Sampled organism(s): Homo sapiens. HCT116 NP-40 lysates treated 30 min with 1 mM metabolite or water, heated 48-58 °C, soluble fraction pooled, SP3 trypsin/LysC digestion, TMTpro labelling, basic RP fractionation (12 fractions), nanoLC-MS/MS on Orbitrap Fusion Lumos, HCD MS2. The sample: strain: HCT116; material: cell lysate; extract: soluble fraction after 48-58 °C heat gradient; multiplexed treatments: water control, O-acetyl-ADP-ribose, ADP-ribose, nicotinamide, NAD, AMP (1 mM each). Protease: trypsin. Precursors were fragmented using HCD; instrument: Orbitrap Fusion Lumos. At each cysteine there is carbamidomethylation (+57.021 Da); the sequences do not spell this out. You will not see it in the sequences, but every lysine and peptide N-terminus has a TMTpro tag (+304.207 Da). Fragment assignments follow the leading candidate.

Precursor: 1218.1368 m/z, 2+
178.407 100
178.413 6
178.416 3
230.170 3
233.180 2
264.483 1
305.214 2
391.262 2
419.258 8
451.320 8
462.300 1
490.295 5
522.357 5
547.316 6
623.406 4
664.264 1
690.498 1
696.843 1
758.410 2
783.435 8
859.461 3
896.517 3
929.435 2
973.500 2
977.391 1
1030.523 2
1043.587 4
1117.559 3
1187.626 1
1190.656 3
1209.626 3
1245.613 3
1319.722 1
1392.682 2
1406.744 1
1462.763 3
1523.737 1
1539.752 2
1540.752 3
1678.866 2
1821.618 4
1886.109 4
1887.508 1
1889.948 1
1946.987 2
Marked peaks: {"451.320": "y1", "522.357": "y2", "623.406": "y3", "783.435": "y4", "896.517": "y5", "1043.587": "y6", "1190.656": "y7", "1462.763": "y10", "419.258": "b1", "490.295": "b2", "547.316": "b3", "758.410": "b5", "859.461": "b6", "973.500": "b7", "1030.523": "b8", "1117.559": "b9", "1245.613": "b10", "1392.682": "b11", "1539.752": "b12", "391.262": "a1", "462.300": "a2", "1209.626": "precursor-NH3^2", "305.214": "intact tag", "1540.752": "b12+i"}
First choice: NAGPNTNGSQFFICTAK - 99%
PTMs: only the fixed ones | Error: +1.2 ppm | Cleavages seen: 15 of 16 | Peptide ends: one end was not made by the enzyme